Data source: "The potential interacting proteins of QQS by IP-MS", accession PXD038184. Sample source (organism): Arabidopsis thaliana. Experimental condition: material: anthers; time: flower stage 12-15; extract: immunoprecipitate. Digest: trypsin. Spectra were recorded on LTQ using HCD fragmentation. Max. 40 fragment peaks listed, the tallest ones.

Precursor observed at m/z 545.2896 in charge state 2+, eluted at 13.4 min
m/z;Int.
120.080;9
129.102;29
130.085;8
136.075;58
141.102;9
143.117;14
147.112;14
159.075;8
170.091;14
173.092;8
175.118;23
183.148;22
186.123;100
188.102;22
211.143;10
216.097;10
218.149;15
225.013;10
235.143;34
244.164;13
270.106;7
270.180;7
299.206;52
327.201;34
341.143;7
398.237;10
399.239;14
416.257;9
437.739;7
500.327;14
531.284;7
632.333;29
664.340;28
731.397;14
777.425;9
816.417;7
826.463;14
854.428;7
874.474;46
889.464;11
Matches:
- [Carbamidomethyl]-SAPIYTQPR (low, 55%)
Peak labels:
m/z 136.075: immonium Y
m/z 175.118: y1
m/z 188.102: a2
m/z 216.097: b2
m/z 437.739: y7++
m/z 664.340: y5
m/z 777.425: y6
m/z 874.474: y7